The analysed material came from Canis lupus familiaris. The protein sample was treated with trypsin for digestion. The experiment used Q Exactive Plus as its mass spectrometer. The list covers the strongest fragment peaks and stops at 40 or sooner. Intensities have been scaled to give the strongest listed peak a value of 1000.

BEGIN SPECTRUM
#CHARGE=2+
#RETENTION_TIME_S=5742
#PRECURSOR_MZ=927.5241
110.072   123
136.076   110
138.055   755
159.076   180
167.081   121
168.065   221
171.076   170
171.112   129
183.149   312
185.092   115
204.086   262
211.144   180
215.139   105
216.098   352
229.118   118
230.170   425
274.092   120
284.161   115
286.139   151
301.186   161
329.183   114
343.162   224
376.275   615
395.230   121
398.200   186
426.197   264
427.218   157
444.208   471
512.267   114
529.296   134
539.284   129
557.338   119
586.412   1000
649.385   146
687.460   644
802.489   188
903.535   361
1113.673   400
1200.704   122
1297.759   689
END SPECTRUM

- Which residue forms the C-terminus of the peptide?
  K (lysine).

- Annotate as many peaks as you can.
  376.28 y1 +K(tmt); 586.41 y3 +PL; 687.46 y4 +T; 802.49 y5 +D; 903.54 y6 +T; 1113.67 y8 +PI; 557.34 y8++; 1200.70 y9 +S; 1297.76 y10 +P; 649.39 y10++; 159.08 b2 +TG; 216.10 b3 +G; 329.18 b4 +L; 444.21 b5 +D; 426.20 b5-H2O; 539.28 b6-H2O; 301.19 a4; 167.08 internal PS-H2O; 171.11 internal GL; 183.15 internal LP-CO; 185.09 internal PS; 211.14 internal LP; 215.14 internal IT; 229.12 internal LD; 286.14 internal GLD; 343.16 internal GGLD; 395.23 internal LPSP; 427.22 internal PITD; 230.17 tag ion

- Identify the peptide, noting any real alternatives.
  TGGLDLPSPITDTPLK(tmt) 99%

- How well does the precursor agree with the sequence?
  The m/z should be 927.5247 in theory, so the error is -0.7 ppm.

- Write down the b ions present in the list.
  b2, b3, b4 and b5.

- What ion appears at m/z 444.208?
  Ion b5 is the peak at m/z 444.208: the first 5 residues (TGGLD), charge 1+.